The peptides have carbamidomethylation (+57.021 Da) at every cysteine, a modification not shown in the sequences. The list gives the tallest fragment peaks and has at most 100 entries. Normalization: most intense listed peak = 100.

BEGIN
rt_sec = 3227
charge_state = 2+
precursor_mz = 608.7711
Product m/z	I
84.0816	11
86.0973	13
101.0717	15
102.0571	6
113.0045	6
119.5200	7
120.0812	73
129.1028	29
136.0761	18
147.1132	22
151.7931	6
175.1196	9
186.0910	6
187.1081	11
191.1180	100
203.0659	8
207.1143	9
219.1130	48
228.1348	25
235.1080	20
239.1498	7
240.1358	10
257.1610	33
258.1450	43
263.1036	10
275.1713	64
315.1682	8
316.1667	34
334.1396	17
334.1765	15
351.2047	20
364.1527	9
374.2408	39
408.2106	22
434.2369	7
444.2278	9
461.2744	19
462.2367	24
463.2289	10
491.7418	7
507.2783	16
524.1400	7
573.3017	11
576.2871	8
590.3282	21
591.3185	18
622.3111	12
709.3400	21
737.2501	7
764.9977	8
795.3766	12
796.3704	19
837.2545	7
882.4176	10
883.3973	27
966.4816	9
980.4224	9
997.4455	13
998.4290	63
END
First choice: AFDSSSN[+0.9840]VSSSK
Conf.: secure
Elemental formula: C49H77N13O23 | Calculated mass: 1215.5255 Da | Protein match: m7GpppN-mRNA hydrolase (DCP2, P53550) | Position in protein: 720-731 | Species: Saccharomyces cerevisiae
Peak identities:
ion	m/z
y1	147.1132
y4	408.2106
y5	507.2783
y6	622.3111
y7	709.3400
y8	796.3704
y9	883.3973
y10	998.4290
b2	219.1130
b3	334.1396
y1-H2O	129.1028
y10-H2O	980.4224
a2	191.1180
imm(K-NH3)	84.0816
imm(F)	120.0812

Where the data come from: The sample was taken from Saccharomyces cerevisiae. Recorded for this sample: treatment: anti-FLAG pull-down (bait Xrn1-FLAG); extract: SDS-PAGE in-gel tryptic digest. The peptides result from digestion with trypsin. Tandem mass spectra were obtained on Q Exactive by means of HCD fragmentation.